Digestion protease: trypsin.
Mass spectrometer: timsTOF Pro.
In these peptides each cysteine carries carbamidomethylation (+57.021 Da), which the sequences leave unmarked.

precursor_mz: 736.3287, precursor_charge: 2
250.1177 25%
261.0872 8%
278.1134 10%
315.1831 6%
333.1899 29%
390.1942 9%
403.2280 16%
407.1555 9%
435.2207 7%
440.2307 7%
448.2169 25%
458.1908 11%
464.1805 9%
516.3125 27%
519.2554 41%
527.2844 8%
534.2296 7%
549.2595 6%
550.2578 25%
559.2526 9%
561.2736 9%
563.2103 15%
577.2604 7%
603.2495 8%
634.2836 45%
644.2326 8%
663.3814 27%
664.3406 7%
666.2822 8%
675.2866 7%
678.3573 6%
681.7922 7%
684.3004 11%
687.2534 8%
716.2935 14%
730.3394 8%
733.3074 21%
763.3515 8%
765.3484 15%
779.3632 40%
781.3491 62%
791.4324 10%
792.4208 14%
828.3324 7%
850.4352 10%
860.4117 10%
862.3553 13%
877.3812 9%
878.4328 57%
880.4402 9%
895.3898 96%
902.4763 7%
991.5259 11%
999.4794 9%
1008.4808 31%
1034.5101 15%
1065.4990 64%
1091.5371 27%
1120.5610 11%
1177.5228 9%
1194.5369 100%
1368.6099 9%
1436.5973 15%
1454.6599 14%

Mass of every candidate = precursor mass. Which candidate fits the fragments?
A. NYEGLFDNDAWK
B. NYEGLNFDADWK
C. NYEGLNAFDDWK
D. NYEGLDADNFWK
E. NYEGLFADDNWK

Answer: B
How many b and y ions match? 10 for A, 13 for B, 11 for C, 9 for D and 9 for E.

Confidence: 99%
Annotated peaks:
  250.12 a2
  261.09 b2-17
  278.11 b2
  315.18 y2-18
  333.19 y2
  407.16 b3
  448.22 y3
  464.18 b4
  519.26 y4
  559.25 b5-18
  577.26 b5
  634.28 y5
  763.35 y6-18
  781.35 y6
  877.38 y7-18
  895.39 y7
  1008.48 y8
  1065.50 y9
  1177.52 y10-17
  1194.54 y10